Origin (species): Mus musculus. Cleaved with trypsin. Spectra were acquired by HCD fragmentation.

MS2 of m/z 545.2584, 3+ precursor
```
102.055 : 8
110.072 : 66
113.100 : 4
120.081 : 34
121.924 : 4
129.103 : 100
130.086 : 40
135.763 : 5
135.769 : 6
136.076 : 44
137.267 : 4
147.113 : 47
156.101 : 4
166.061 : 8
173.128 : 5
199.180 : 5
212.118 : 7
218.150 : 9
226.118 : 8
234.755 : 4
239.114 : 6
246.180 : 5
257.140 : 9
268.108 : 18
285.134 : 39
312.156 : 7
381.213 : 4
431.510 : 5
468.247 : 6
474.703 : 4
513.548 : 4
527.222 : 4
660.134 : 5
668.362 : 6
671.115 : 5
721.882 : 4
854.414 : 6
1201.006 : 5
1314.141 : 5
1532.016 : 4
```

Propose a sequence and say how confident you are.
1. FHTQHEGESLSYAK, 99%

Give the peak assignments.
y1	147.11
y2	218.15
y3	381.21
y4	468.25
y6	668.36
b2	285.13
b9 2+	527.22
y1-H2O	129.10
y1-NH3	130.09
b8-H2O 2+	474.70
a2	257.14
HT internal	239.11
Imm-E	102.06
Imm-H	110.07
Imm-F	120.08
Imm-Y	136.08

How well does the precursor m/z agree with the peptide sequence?
From the calculated m/z, 545.2584, an error of +0.1 ppm follows.

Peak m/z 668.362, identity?
Identity of m/z 668.362: y6 - the last 6 residues (SLSYAK), charge 1+.